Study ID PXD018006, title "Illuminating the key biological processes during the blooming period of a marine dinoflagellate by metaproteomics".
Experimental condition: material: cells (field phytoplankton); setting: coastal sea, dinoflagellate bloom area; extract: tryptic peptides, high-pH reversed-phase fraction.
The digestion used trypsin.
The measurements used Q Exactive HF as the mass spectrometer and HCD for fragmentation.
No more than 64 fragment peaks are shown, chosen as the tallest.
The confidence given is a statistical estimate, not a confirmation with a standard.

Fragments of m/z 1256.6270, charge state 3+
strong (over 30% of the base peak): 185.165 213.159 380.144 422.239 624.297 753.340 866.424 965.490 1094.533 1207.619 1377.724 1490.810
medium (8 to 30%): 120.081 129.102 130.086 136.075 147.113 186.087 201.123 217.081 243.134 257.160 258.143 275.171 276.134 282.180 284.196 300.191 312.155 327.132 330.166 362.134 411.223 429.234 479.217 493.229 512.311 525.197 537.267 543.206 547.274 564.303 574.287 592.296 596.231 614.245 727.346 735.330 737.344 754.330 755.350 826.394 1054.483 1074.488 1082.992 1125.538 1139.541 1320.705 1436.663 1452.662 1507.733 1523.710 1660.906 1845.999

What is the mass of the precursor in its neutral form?
3766.859 Da. Working: subtract the proton mass 1.00728 from the m/z, then multiply by 3.

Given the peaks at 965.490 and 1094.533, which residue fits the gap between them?
The match is glutamate (E): gap 129.043, residue mass 129.043.

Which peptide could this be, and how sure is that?
VLTEYYASDKEHSAAEGAGQGIIGLLEVIESDFQK
Reliability: 0.99
Close rivals: nothing close

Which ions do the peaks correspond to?
imm. F (120.081); y1-H2O (129.102); y1-NH3 (130.086); imm. Y (136.075); y1 (147.113); a2 (185.165); int GQ (186.087); b2 (213.159); int ES (217.081); int LE (243.134); y2-H2O (257.160); y2-NH3 (258.143); y2 (275.171); int FQ (276.134); int GII (284.196); int IES-H2O (312.155); int YY (327.132); int IES (330.166); y3 (422.239); int VIES (429.234); y4 (537.267); y5 (624.297); y6-H2O (735.330); y6 (753.340); y7 (866.424); y8 (965.490); b20++ (1054.483); b21++ (1082.992); y9 (1094.533); b22++ (1139.541); y10 (1207.619); y11 (1320.705); y12 (1377.724); b12 (1436.663); y13 (1490.810); b13 (1523.710); y15 (1660.906); y17 (1845.999)

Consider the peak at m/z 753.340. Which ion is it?
What appears at m/z 753.340 is y6, namely the last 6 residues (ESDFQK), charge 1+.

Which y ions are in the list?
y1, y2, y3, y4, y5, y6, y7, y8, y9, y10, y11, y12, y13, y15 and y17.

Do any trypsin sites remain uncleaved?
Uncut after K10; total 1.